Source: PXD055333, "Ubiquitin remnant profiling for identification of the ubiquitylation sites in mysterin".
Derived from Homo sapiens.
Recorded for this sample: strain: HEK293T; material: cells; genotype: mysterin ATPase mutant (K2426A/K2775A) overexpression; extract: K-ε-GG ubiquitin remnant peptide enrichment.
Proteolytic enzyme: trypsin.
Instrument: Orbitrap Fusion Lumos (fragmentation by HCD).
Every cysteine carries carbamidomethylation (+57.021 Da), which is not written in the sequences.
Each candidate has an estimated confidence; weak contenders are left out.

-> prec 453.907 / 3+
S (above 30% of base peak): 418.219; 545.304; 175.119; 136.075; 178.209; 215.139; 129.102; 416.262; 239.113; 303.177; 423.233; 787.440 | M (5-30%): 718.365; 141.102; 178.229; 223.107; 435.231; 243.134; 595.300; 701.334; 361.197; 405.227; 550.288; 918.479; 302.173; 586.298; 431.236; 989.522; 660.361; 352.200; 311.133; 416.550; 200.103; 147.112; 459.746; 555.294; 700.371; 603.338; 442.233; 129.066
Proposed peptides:
* LEQAMK[+114.0429]EIQR, probability 0.99
Mods: a diglycine remnant of ubiquitin on K6 | Elemental formula: C56H98N18O19S | Calculated monoisotopic mass: 1358.6976 Da | Backbone bonds with an ion: 8 of 9 | Source protein: Nucleoprotein TPR (TPR, P12270) | Protein positions: 458-467 | Order not fixed by the main ion series: L1-E2
Explained peaks: 545.304 -> y4; 175.119 -> y1; 215.139 -> a2; 416.262 -> y3; 303.177 -> y2; 787.440 -> y5; 243.134 -> b2; 550.288 -> y8-H2O^2; 918.479 -> y6; 989.522 -> y7; 459.746 -> y6^2; 442.233 -> b4